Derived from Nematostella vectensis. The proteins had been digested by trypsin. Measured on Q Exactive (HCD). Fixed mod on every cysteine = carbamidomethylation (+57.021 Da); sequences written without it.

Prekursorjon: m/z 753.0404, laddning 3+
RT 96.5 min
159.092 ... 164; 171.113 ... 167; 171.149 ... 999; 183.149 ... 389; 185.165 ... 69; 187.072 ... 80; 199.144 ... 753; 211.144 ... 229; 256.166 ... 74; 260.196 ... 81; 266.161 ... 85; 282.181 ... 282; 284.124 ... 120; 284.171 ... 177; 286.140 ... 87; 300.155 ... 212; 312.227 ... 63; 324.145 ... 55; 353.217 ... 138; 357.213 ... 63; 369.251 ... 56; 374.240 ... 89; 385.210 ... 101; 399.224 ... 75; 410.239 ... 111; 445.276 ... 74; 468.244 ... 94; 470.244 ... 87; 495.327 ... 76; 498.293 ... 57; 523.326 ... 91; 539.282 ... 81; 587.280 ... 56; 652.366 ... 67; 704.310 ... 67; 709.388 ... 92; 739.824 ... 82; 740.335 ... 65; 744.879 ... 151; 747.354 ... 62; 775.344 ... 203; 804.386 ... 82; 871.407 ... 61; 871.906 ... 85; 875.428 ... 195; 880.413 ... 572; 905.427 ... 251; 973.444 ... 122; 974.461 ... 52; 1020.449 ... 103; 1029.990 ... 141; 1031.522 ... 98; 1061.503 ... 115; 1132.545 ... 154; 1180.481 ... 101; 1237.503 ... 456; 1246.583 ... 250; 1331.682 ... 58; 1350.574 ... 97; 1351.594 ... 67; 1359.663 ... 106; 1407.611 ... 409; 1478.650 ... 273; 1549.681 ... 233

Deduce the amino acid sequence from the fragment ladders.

The precursor, m/z 753.0404 with charge state 3+, has neutral mass 2256.099 Da.

From the C-terminus, the y series, with water plus one proton (19.018) as its origin:
y2 284.171: +265.153 = tentatively H + K, order unknown
y3 470.244: +186.073 = W
y5 747.354: +277.110 = tentatively N + Y, order unknown
y7 905.427: +158.073 = tentatively A + S, or G + T, order unknown
y8 1020.449: +115.022 = D
y9 1180.481: +160.032 = C(+57.02)
y10 1237.503: +57.022 = G
y11 1350.574: +113.071 = L/I
y12 1407.611: +57.037 = G
y13 1478.650: +71.039 = A
y14 1549.681: +71.031 = A
Subtracting the last y ion from MH+: 707.43 = a gap that this step does not resolve

b ladder, read from the N-terminal end, beginning with a proton (1.007):
b2 199.144: +198.137 = possibly V + V
b3 312.227: +113.083 = L/I
b4 369.251: +57.024 = G
b5 498.293: +129.042 = E

b 498.293 plus y 1549.681 differs from the neutral mass plus two protons by 210.14 = tentatively L/I + P, order unknown

Result: [198.137]LGE[210.14]AAGLGCD[158.073][277.110]W[265.153], incomplete where a mass is shown. Mass does not tell L from I, so L stands for either.

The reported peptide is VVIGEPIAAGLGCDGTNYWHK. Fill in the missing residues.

Gap 198.137 -> VV (198.137)
Gap 210.14 -> PI (210.137)
Gap 158.073 -> GT (158.069)
Gap 277.110 -> NY (277.106)
Gap 265.153 -> HK (265.154)
Whole peptide: calculated 2256.100 Da, measured 2256.099.

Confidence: 99%
Labelled peaks: imm W = 159.092; int. IG = 171.113; a2 = 171.149; int. PI-CO = 183.149; int. GE = 187.072; b2 = 199.144; int. PI = 211.144; int. IAA = 256.166; y2-H2O = 266.161; int. PIA = 282.181; int. GEP = 284.124; y2 = 284.171; int. IGE = 300.155; b3 = 312.227; int. WH = 324.145; int. PIAA = 353.217; b4 = 369.251; int. VIGE = 399.224; int. PIAAG = 410.239; y3 = 470.244; b5 = 498.293; int. PIAAGL = 523.326; y12²⁺ = 704.310; y13²⁺ = 739.824; y5 = 747.354; y14²⁺ = 775.344; y16-H2O²⁺ = 871.407; y16-NH3²⁺ = 871.906; y16²⁺ = 880.413; y7 = 905.427; y18²⁺ = 973.444; y8 = 1020.449; y19²⁺ = 1029.990; y9 = 1180.481; y10 = 1237.503; y11 = 1350.574; y12 = 1407.611; y13 = 1478.650; y14 = 1549.681